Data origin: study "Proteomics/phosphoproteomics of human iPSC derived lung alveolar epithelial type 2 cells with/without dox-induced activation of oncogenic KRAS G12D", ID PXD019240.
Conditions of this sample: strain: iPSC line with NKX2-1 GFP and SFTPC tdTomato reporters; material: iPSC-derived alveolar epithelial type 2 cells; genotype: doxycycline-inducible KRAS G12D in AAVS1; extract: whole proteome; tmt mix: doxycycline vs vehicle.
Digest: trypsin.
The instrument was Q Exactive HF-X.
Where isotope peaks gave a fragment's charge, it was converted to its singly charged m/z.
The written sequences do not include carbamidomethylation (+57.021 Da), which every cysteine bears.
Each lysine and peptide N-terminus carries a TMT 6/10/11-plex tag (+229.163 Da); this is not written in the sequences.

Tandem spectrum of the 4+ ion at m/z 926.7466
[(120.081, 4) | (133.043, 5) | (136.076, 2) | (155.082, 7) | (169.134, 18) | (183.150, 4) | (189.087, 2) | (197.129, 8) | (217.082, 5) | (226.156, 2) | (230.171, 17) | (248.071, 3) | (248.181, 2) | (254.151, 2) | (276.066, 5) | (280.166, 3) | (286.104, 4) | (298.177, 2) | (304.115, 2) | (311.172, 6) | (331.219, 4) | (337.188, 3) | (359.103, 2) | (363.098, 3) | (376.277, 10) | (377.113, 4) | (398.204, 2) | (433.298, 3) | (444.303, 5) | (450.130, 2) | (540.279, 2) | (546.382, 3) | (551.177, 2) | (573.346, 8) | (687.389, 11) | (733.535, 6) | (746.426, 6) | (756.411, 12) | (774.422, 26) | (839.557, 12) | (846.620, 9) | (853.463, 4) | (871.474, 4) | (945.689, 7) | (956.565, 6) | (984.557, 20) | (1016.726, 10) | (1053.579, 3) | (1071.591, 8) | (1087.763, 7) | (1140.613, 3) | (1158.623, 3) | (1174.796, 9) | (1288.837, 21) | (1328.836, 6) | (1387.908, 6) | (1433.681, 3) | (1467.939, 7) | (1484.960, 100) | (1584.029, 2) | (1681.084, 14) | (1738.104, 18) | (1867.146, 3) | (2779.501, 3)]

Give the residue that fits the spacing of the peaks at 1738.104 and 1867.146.
The separation is 129.042, consistent with glutamate (E) at residue mass 129.043.

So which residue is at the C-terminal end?
It is lysine (K).

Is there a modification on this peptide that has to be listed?
Nope.

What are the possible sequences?
TLENSPISSCDTSDTEGPVPVNSAAVLKK
Confidence: 99%

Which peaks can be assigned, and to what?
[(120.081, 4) unassigned | (133.043, 5) immonium C(cam) | (136.076, 2) unassigned | (155.082, 7) internal-GP | (169.134, 18) internal-PV-CO | (183.150, 4) unassigned | (189.087, 2) internal-TS | (197.129, 8) internal-PV | (217.082, 5) internal-DT | (226.156, 2) unassigned | (230.171, 17) whole tag | (248.071, 3) internal-SC | (248.181, 2) unassigned | (254.151, 2) internal-GPV | (276.066, 5) internal-CD | (280.166, 3) internal-SPI-H2O | (286.104, 4) internal-DTS-H2O | (298.177, 2) internal-SPI | (304.115, 2) internal-DTS | (311.172, 6) internal-PVN | (331.219, 4) b1 | (337.188, 3) unassigned | (359.103, 2) internal-CDT-H2O | (363.098, 3) internal-SCD | (376.277, 10) y1 | (377.113, 4) internal-CDT | (398.204, 2) internal-PVNS | (433.298, 3) unassigned | (444.303, 5) b2 | (450.130, 2) internal-SSCD | (540.279, 2) internal-PVNSAA | (546.382, 3) unassigned | (551.177, 2) unassigned | (573.346, 8) b3 | (687.389, 11) b4 | (733.535, 6) y2 | (746.426, 6) a5 | (756.411, 12) b5-H2O | (774.422, 26) b5 | (839.557, 12) unassigned | (846.620, 9) y3 | (853.463, 4) b6-H2O | (871.474, 4) b6 | (945.689, 7) y4 | (956.565, 6) a7 | (984.557, 20) b7 | (1016.726, 10) y5 | (1053.579, 3) b8-H2O | (1071.591, 8) b8 | (1087.763, 7) y6 | (1140.613, 3) b9-H2O | (1158.623, 3) b9 | (1174.796, 9) y7 | (1288.837, 21) y8 | (1328.836, 6) unassigned | (1387.908, 6) y9 | (1433.681, 3) b11 | (1467.939, 7) y10-NH3 | (1484.960, 100) y10 | (1584.029, 2) y11 | (1681.084, 14) y12 | (1738.104, 18) y13 | (1867.146, 3) y14 | (2779.501, 3) unassigned]

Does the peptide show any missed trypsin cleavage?
The chain stayed uncut after K28, which makes 1.

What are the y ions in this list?
y1, y2, y3, y4, y5, y6, y7, y8, y9, y10, y11, y12, y13 and y14.

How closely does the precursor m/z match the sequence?
The m/z calculates to 926.7471, so the error is -0.6 ppm.